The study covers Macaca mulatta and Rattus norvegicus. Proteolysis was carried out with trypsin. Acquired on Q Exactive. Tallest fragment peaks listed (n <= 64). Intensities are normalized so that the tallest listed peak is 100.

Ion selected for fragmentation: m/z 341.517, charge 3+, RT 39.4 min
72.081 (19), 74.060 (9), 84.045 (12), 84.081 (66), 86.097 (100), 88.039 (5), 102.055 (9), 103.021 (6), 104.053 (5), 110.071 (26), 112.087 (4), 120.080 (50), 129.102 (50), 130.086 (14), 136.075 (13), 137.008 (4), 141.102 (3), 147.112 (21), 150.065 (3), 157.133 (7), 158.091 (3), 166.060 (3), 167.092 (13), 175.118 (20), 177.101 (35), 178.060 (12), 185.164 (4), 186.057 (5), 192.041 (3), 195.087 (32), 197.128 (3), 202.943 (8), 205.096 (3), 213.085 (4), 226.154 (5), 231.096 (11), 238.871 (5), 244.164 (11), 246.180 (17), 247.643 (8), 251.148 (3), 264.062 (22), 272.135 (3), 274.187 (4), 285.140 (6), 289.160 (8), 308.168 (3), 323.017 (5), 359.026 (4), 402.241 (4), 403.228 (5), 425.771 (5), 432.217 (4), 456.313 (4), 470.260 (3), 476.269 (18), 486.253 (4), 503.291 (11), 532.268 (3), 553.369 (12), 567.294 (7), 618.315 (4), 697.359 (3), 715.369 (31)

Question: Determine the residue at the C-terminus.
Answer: Arginine (R)

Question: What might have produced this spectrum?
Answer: LGHPDTLNR, 99%

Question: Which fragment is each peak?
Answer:
y1 175.118
y2 289.160
y3 402.241
y4 503.291
y5 618.315
y6 715.369
b3 308.168
y1-NH3 158.091
y2-NH3 272.135
y6-H2O 697.359
immonium T 74.060
immonium L/I 86.097
immonium D 88.039
immonium H 110.071
immonium R-NH3 112.087

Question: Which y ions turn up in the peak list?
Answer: y1, y2, y3, y4, y5 and y6.